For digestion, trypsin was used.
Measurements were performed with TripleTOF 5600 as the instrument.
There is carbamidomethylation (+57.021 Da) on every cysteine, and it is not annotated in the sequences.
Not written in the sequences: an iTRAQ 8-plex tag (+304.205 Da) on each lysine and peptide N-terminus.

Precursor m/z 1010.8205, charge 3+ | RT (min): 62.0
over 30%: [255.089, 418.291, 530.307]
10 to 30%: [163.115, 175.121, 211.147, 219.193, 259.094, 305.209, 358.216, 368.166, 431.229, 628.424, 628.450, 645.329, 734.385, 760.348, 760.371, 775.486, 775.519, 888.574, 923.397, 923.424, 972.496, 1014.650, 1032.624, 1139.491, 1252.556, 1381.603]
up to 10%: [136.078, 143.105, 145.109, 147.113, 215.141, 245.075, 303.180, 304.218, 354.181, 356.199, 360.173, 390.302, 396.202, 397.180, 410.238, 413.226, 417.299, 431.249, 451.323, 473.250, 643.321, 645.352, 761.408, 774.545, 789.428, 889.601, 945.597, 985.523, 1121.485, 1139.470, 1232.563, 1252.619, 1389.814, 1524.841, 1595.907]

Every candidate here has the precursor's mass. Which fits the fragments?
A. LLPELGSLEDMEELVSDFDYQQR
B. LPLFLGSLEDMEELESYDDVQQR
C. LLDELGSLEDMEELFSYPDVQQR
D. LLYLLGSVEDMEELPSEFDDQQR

The answer is B. Count of matched b and y ions: 5 for A, 16 for B, 7 for C and 5 for D.

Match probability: 0.99
Annotation:
immonium Y	136.08
y1	175.12
y2	303.18
tag ion	305.21
a1	390.30
b1	418.29
y3	431.23
y4	530.31
b3	628.42
y5	645.33
y6	760.35
b4	775.49
b5	888.57
y7	923.42
b6	945.60
b7	1032.62
y9-H2O	1121.49
y9	1139.49
y10	1252.56
y11	1381.60
b10	1389.81